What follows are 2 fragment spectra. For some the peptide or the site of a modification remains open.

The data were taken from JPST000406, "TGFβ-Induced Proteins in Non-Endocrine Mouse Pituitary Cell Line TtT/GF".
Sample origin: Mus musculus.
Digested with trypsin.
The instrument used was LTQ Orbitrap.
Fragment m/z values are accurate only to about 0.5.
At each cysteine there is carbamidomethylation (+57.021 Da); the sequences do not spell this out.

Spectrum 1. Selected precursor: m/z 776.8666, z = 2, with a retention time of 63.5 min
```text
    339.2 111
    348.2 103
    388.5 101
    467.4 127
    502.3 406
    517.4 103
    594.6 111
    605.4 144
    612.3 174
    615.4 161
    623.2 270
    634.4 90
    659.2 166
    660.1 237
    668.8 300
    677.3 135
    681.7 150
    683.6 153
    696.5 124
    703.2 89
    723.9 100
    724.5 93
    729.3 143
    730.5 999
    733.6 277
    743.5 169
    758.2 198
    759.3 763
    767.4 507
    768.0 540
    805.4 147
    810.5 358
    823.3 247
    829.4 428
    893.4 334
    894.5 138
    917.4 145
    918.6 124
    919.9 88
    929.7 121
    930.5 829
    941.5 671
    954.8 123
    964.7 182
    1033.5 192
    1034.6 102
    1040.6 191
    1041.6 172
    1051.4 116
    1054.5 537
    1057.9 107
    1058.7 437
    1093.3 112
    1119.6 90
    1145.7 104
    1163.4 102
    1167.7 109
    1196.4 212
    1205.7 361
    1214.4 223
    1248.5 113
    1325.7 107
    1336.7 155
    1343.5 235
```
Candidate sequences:
  GEAQLLMNDFESAK (confidence 0.99)
Annotated peaks: 696.5 y6, 810.5 y7, 941.5 y8, 1054.5 y9, 1167.7 y10, 612.3 b6, 743.5 b7, 1119.6 b10, 1248.5 b11, 768.0 p-18^2

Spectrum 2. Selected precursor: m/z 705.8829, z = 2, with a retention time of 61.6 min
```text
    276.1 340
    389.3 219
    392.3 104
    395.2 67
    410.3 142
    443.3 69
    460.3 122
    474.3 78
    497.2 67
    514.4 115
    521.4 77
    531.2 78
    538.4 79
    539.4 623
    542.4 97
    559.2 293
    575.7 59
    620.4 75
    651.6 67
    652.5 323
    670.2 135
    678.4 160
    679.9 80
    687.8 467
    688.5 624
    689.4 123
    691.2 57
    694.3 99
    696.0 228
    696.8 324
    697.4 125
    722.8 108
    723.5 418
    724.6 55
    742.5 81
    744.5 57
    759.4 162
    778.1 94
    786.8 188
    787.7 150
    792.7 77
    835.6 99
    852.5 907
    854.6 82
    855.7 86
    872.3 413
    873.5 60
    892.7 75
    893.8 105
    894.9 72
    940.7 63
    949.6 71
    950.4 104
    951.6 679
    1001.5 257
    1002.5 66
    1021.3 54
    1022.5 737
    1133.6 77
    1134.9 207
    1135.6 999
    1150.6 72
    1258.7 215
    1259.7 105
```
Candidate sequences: none found